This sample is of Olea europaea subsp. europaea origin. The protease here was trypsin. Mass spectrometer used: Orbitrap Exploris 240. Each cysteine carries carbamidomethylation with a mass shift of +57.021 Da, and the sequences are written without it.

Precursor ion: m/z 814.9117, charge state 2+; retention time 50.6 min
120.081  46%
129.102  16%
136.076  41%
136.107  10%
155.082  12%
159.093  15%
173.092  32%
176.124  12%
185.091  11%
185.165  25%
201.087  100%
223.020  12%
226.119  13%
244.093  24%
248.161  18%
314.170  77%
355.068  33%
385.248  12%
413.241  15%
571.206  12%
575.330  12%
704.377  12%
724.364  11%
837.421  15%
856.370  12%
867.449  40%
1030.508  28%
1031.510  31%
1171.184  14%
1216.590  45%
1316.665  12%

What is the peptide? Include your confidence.
AEIVWYYEDVITK
Confidence in the match: 99%
Close rivals: none in contention

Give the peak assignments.
m/z 129.102: y1-H2O
m/z 136.076: imm Y
m/z 159.093: imm W
m/z 173.092: a2
m/z 201.087: b2
m/z 248.161: y2
m/z 314.170: b3
m/z 385.248: a4
m/z 413.241: b4
m/z 571.206: internal YYED
m/z 704.377: y6
m/z 867.449: y7
m/z 1030.508: y8
m/z 1031.510: y8 iso1
m/z 1216.590: y9

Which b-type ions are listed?
b2, b3 and b4.

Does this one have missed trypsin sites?
None were missed.